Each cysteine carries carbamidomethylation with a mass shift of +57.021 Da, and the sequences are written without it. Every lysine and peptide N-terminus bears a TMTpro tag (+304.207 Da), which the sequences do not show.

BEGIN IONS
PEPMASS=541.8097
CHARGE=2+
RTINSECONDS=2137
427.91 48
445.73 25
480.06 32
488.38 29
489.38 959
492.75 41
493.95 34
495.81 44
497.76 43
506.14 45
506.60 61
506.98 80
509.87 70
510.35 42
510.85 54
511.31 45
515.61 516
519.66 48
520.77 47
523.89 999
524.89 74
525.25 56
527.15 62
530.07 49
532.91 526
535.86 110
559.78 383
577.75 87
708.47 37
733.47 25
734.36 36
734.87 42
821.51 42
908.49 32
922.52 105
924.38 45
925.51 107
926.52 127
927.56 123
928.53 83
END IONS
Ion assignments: 532.91 [precursor-H2O^2+], 708.47 [b5], 821.51 [b6], 908.49 [b7]
Best match: SGSTALSR - good, 90%
Modifications: only the fixed ones; Molecular formula: C38[13C]7H80N12[15N]2O16; Calculated mass: 1081.6052 Da; Mass error: -0.4 ppm; Bonds covered: 3 of 7; Species: Streptomyces formicae; Neutral mass: 1081.605 Da

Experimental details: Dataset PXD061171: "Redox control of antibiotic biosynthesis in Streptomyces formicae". In terms of species, the sample is from Streptomyces formicae. Experimental condition: material: whole-cell biomass; medium: SFM agar; time: 5 days growth. Digestion enzyme: trypsin. Spectra were acquired by CID fragmentation; the instrument was Orbitrap Eclipse. Fragment m/z values are accurate only to about 0.5.